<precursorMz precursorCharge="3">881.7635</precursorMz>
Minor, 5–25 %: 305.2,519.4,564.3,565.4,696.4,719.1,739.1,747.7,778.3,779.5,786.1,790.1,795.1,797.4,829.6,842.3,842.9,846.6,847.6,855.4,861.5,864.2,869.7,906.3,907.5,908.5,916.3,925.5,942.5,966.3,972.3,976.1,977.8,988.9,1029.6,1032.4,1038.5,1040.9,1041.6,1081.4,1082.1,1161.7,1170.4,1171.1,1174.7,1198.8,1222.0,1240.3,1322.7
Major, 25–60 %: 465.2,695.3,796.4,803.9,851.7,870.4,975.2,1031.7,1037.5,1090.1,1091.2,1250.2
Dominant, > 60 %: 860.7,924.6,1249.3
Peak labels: {"305.2": "y3", "465.2": "y4", "519.4": "y9²⁺", "564.3": "y5", "695.3": "y6", "696.4": "y6 iso1", "719.1": "b13²⁺", "778.3": "b7 or y7-H2O", "795.1": "b15-H2O²⁺", "796.4": "y7", "797.4": "y7 iso1", "803.9": "b15²⁺", "860.7": "b16²⁺", "924.6": "b17²⁺ or y8", "975.2": "b18²⁺", "1031.7": "b19-H2O²⁺", "1037.5": "y9", "1038.5": "y9 iso1", "1090.1": "b20²⁺", "1198.8": "b22²⁺", "1240.3": "b23-H2O²⁺", "1249.3": "b23²⁺", "1322.7": "y12"}
Proposed sequence: TTANFDKPEGLFDGLLQTMVC(cam)GTK (0.99)
PTMs: carbamidomethylation on C21 | Monoisotopic mass: 2642.2720 Da | Error: -1.3 ppm | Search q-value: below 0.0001 | Order not shown by the fragments: T1-F12, G14-L15

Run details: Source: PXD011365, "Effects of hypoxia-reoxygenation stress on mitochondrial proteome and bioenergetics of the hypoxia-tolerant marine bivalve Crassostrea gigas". The material is from Magallana gigas. Conditions of this sample: material: gill mitochondria; extract: phosphoprotein-enriched mitochondrial proteins. For digestion, trypsin was used. Fragment m/z values are accurate only to about 0.5.